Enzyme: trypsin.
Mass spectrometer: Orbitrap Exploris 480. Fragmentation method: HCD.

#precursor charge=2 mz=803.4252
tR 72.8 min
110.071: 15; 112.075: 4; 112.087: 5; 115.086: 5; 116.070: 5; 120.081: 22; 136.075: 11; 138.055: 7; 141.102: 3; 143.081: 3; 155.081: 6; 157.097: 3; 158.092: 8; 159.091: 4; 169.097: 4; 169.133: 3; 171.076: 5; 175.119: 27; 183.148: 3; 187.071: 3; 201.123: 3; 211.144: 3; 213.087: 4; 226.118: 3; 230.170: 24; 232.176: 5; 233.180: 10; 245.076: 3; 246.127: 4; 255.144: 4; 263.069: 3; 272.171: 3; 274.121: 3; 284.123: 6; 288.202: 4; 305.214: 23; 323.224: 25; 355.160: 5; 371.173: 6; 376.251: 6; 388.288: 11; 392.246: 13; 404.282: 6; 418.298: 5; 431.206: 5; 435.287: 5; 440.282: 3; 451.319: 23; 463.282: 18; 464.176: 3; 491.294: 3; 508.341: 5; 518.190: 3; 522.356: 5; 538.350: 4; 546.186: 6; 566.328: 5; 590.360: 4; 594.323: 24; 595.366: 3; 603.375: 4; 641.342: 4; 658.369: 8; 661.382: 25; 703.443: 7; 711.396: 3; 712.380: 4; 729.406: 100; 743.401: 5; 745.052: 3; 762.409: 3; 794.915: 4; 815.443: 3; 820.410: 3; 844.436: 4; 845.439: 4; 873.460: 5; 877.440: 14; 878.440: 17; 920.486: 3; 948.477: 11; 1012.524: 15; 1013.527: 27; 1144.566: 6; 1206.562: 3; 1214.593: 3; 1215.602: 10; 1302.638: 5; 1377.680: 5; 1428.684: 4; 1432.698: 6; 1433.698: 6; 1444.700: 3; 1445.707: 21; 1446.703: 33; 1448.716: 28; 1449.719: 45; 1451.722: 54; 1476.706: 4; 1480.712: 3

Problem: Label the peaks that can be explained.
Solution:
175.12 y1 +R
288.20 y2 +L
658.37 y5 +PLC[Carbamidomethyl]
729.41 y6 +A
844.44 y7 +D
1012.52 y9 +PA
1214.59 y11 +AM
392.25 b1 +[TMTpro]-S
463.28 b2 +A
594.32 b3 +M
762.41 b5 +PA
877.44 b6 +D
948.48 b7 +A
158.09 y1-NH3
431.21 y3-NH3
641.34 y5-NH3
712.38 y6-NH3
435.29 a2
566.33 a3
920.49 a7
794.92 prec-NH3++
284.12 PAD internal
355.16 PADA internal
371.17 PLC[Carbamidomethyl] internal
112.09 R-NH3 immonium
305.21 whole tag
845.44 y7 M+1

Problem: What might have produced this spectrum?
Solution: [TMTpro]-SAMPADAPLC[Carbamidomethyl]LR - confident

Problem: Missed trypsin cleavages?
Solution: None were missed.

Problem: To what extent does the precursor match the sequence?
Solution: Computed m/z 803.4242, giving +1.2 ppm error.